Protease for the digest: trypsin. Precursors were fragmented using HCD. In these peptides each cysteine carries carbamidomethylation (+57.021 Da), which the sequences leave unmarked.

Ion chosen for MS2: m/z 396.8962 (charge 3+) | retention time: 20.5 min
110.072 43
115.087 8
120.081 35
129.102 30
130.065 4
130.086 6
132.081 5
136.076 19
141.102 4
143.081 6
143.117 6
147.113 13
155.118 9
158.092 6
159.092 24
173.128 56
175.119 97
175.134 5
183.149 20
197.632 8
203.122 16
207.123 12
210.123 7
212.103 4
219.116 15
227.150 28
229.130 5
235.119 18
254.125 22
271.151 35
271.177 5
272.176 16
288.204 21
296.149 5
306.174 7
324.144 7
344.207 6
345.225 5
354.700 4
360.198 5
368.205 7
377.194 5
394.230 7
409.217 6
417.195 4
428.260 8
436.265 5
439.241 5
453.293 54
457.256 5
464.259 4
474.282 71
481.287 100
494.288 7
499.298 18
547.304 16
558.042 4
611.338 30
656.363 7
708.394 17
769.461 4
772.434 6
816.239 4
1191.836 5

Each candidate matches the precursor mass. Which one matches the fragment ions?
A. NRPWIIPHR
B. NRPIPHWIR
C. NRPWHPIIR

B, namely NRPIPHWIR.

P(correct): 99%
What each peak is:
175.119 y1
288.204 y2
474.282 y3
611.338 y4
306.174 y4^2
708.394 y5
354.700 y5^2
271.151 b2
368.205 b3
481.287 b4
158.092 y1-17
271.177 y2-17
457.256 y3-17
229.130 y3-17^2
254.125 b2-17
464.259 b4-17
453.293 a4
207.123 int. PH-28
235.119 int. PH
296.149 int. HW-28
324.144 int. HW
110.072 immonium H
159.092 immonium W